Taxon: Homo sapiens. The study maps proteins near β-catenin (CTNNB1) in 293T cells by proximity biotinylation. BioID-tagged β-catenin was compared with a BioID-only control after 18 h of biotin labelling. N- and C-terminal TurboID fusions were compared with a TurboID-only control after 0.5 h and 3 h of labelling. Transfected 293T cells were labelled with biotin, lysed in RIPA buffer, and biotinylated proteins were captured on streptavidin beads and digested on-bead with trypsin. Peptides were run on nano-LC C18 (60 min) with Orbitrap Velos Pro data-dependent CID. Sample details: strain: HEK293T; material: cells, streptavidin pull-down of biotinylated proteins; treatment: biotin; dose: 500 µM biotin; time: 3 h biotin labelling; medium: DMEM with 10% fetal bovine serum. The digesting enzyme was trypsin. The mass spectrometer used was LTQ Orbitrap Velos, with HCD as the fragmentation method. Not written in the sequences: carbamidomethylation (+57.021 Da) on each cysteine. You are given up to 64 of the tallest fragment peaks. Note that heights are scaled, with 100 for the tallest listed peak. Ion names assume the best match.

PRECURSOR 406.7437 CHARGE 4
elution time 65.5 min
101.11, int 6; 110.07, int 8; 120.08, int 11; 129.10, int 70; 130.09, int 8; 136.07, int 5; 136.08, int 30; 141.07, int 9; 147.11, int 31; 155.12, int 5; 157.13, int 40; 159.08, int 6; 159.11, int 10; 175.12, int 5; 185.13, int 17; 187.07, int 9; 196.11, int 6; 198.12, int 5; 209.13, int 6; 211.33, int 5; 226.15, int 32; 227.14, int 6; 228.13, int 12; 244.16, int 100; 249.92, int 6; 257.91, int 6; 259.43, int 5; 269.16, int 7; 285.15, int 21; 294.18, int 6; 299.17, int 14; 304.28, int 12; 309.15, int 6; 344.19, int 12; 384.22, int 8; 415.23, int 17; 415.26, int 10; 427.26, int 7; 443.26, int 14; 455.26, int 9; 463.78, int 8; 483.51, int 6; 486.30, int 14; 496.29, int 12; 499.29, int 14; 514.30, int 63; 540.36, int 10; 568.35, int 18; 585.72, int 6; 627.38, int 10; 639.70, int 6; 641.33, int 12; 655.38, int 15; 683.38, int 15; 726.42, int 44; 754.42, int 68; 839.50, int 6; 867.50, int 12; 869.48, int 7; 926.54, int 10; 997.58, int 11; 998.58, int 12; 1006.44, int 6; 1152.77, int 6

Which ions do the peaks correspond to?
101.11: Imm-K
129.10: y1-H2O
130.09: y1-NH3
147.11: y1
198.12: b2-H2O
226.15: y2-H2O
227.14: y2-NH3
228.13: internal GAV
244.16: y2
299.17: internal GAVA
344.19: b4
415.26: a5
443.26: b5
455.26: y9-NH3^2
463.78: y9^2
486.30: a6
496.29: b6-H2O
499.29: b11^2
514.30: b6
627.38: b7
926.54: y9
997.58: b11
998.58: b11 13C

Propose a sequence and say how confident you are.
1. SKGAVAIADAIRGGLPK (99%)

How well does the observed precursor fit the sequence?
The computed m/z is 406.7440; the error is therefore -0.7 ppm.

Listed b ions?
b4, b5, b6, b7 and b11.

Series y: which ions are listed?
y1, y2 and y9.

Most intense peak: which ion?
Ion: y2. m/z: 244.16. Corresponds to the last 2 residues (PK), charge 1+.